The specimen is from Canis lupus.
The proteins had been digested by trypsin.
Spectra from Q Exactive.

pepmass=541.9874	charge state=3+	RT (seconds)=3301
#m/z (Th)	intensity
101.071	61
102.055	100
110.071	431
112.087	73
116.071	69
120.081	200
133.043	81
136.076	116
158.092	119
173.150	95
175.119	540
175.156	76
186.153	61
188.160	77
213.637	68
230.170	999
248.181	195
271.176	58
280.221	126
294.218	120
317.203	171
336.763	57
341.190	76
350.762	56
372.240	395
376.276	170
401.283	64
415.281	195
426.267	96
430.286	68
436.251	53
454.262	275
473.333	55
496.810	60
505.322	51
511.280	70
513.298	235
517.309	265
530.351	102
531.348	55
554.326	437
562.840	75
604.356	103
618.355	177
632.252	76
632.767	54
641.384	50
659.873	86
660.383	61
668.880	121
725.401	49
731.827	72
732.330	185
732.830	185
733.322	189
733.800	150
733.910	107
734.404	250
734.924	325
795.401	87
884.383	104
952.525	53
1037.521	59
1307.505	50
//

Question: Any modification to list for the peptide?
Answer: Yes, the peptide has a TMT 6/10/11-plex tag on the N-terminus and a TMT 6/10/11-plex tag on K1.

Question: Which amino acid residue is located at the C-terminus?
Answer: R (arginine).

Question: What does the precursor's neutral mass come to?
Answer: That works out to 1622.940 Da: (m/z − 1.00728) × 3.

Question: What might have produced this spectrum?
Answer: [+229.1629]-K[+229.1629]LEYDQTLR (firm)

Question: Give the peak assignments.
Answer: y1 at 175.119; y4 at 517.309; y6 at 795.401; y8 at 1037.521; b1^2 at 294.218; b2^2 at 350.762; b3^2 at 415.281; b4^2 at 496.810; b5^2 at 554.326; b6^2 at 618.355; b7^2 at 668.880; y1-NH3 at 158.092; y2-NH3 at 271.176; b7-H2O^2 at 659.873; imm Q at 101.071; imm E at 102.055; imm R-NH3 at 112.087; imm Y at 136.076; whole tag at 230.170